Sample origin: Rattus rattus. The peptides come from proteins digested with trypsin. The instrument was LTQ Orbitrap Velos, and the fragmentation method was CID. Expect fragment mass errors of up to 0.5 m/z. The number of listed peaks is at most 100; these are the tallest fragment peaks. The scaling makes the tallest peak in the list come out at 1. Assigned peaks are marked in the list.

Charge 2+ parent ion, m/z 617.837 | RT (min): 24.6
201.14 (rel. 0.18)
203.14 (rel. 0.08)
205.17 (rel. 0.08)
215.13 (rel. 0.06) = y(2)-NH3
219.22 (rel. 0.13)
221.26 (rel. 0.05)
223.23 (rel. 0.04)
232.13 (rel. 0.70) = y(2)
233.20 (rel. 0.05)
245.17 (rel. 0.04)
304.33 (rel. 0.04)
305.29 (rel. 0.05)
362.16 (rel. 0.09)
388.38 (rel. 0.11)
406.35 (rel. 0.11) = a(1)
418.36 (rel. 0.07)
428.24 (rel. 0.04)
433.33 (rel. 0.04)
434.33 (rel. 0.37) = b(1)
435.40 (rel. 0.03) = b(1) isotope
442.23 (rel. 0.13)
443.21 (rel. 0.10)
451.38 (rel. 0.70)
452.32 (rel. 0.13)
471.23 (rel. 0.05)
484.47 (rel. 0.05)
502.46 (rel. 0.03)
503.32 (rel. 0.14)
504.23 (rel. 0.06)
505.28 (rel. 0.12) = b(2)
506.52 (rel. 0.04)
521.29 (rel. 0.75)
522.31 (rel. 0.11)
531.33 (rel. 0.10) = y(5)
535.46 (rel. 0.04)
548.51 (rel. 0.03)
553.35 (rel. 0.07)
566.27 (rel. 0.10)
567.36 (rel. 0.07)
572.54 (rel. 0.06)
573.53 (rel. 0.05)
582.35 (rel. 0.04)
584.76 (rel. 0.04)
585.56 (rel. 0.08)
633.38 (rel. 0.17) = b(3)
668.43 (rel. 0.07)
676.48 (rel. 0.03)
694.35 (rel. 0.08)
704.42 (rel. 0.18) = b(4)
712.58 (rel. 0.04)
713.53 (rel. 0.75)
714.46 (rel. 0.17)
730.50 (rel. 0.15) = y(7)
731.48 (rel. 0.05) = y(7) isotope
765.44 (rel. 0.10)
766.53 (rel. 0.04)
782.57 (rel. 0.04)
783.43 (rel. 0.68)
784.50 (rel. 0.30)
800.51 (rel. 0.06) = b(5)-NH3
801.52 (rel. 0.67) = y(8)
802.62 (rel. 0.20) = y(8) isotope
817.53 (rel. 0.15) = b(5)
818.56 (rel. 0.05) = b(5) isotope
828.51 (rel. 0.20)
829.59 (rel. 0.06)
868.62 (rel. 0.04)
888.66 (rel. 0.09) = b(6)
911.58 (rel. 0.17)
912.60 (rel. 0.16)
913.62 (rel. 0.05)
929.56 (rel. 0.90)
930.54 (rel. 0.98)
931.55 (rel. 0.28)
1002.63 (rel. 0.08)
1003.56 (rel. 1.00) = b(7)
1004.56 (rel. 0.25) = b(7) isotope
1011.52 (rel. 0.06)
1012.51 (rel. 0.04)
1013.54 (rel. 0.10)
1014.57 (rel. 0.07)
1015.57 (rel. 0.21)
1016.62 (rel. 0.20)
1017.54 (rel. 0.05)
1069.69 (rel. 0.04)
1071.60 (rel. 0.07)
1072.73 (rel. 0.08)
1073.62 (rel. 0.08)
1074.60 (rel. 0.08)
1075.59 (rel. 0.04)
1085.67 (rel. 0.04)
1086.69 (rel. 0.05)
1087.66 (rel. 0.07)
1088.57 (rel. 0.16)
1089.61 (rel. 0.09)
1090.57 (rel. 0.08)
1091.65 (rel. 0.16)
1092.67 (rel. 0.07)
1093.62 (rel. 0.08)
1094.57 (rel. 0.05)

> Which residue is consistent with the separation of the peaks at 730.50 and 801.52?
They sit 71.02 apart, and that matches alanine (A) (residue mass 71.04).

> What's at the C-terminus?
Arginine, symbol R.

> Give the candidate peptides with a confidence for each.
[iTRAQ8plex]-EAQALADGR
ID confidence: very high, 99%

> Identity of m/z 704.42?
Ion b(4) is the peak at m/z 704.42: the first 4 residues (EAQA), charge 1+.

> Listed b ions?
b1, b2, b3, b4, b5, b6 and b7.